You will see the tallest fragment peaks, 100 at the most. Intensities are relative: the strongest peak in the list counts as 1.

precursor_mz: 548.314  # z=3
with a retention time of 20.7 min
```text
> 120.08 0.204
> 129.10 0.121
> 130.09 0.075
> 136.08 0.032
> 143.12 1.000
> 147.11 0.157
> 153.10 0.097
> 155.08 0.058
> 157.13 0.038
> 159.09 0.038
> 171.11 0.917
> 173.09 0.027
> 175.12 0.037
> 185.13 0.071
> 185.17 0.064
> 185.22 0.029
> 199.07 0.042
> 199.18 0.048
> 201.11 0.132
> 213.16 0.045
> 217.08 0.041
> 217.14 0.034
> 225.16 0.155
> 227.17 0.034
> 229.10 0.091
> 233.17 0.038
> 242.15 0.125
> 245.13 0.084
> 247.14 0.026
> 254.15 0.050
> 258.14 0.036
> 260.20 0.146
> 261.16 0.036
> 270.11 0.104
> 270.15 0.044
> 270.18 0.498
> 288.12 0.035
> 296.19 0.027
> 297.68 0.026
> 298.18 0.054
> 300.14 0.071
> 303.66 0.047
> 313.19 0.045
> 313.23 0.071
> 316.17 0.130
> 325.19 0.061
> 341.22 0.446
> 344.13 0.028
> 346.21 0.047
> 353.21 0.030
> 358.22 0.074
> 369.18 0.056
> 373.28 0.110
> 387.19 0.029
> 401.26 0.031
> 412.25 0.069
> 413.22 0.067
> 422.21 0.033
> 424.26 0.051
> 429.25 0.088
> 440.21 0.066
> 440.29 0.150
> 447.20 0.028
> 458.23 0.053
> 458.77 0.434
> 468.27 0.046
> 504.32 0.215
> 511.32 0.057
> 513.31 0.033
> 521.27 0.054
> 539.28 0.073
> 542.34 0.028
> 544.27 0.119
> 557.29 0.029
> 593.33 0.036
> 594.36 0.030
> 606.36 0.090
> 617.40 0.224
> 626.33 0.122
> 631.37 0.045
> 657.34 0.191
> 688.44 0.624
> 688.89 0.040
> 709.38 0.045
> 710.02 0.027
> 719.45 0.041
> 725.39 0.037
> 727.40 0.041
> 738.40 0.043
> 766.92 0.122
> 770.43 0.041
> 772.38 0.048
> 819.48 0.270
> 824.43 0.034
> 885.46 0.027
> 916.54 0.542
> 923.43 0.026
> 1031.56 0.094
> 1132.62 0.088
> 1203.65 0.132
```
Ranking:
* AVVAVATDPMALMLLK (confidence 0.99)
PTMs: none
Elemental formula: C74H131N17O20S2
Calculated mass: 1641.9198 Da
Matched intensity: 77%
Backbone bonds with an ion: 14 of 15
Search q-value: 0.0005
Observed mass: 1641.920 Da
Ion assignments:
| m/z | ion |
|---|---|
| 143.12 | a(2) |
| 171.11 | b(2) |
| 688.44 | y(6) |
| 916.54 | y(8) |
| 270.18 | b(3) |
| 341.22 | b(4) |
| 458.77 | y(8)(2+) |
| 819.48 | y(7) |
| 617.40 | y(5) |
| 504.32 | y(4) |
| 657.34 | int. PMALML |
| 147.11 | y(1) |
| 440.29 | b(5) |
| 260.20 | y(2) |
| 201.11 | int. PM-CO |
| 1203.65 | y(11) |
| 316.17 | int. MAL |
| 242.15 | int. AVA |
| 129.10 | y(1)-H2O |
| 544.27 | int. PMALM |
| 373.28 | y(3) |
| 270.11 | int. ATD-H2O |
| 153.10 | b(2)-H2O |
| 1031.56 | y(9) |
| 229.10 | int. PM |
| 1132.62 | y(10) |
| 429.25 | int. ALML |
| 245.13 | int. LM |
| 130.09 | y(1)-NH3 |
| 358.22 | int. LML |
| 313.23 | a(4) |
| 185.13 | int. AL |
| 300.14 | int. PMA |
| 413.22 | int. PMAL |
| 155.08 | int. AT-H2O |
| 511.32 | b(6) |
| 199.18 | int. LL-CO |
| 709.38 | b(8)-H2O |
| 199.07 | int. TD-H2O |
| 217.08 | int. TD |
| 727.40 | b(8) |
| 157.13 | int. AL-CO |
| 593.33 | y(11)-H2O(2+) |
| 288.12 | int. ATD |
| 217.14 | int. LM-CO |
| 227.17 | int. LL |
| 594.36 | b(7)-H2O |
| 387.19 | int. VATD |
| 344.13 | int. DPM |
| 173.09 | int. AT |

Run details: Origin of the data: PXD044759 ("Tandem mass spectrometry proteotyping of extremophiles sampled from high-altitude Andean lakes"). Experimental condition: organism: unclassified Chromatiaceae bacterium; strain: isolate SS13; material: cells. Digestion: trypsin. Mass spectrometer: Q Exactive HF.